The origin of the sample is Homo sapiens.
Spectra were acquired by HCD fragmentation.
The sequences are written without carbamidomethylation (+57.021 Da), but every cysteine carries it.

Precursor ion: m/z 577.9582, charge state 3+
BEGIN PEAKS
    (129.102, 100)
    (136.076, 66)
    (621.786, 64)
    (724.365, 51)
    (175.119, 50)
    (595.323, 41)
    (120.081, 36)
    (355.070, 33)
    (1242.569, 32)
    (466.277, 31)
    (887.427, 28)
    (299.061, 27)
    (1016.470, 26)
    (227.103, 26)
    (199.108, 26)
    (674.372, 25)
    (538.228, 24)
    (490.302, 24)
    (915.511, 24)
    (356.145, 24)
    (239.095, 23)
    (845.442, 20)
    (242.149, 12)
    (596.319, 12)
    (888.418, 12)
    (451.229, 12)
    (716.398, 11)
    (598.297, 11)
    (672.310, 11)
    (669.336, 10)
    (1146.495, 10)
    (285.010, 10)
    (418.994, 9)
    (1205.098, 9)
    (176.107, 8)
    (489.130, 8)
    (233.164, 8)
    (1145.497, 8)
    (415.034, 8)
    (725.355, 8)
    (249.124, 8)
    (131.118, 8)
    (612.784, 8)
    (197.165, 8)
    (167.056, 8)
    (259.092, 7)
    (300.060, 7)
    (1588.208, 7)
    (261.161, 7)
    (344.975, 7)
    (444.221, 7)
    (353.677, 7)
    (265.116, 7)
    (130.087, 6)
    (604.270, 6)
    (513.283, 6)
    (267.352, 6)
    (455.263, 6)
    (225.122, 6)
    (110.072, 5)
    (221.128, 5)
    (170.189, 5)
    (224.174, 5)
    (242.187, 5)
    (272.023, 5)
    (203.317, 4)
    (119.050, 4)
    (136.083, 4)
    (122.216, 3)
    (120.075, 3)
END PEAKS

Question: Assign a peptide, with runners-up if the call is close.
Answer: KLFTPEEYEEYKR, almost certain

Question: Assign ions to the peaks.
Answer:
m/z 175.119: y(1)
m/z 466.277: y(3)
m/z 595.323: y(4)
m/z 724.365: y(5)
m/z 887.427: y(6)
m/z 444.221: y(6)++
m/z 1016.470: y(7)
m/z 1242.569: y(9)
m/z 621.786: y(9)++
m/z 672.310: y(10)++
m/z 242.187: b(2)
m/z 490.302: b(4)
m/z 716.398: b(6)
m/z 845.442: b(7)
m/z 353.677: y(5)-H2O++
m/z 612.784: y(9)-H2O++
m/z 224.174: b(2)-H2O
m/z 199.108: int. TP
m/z 221.128: int. FT-CO
m/z 227.103: int. PE
m/z 233.164: int. LF-CO
m/z 249.124: int. FT
m/z 259.092: int. EE
m/z 261.161: int. LF
m/z 356.145: int. PEE
m/z 120.081: imm F
m/z 136.076: imm Y

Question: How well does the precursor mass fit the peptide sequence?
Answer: The calculated m/z comes out at 577.9578, for an error of +0.7 ppm.

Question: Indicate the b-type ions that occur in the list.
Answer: b2, b4, b6 and b7.

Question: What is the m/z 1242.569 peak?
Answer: The annotation at m/z 1242.569 is y(9), which stands for the last 9 residues (PEEYEEYKR), charge 1+.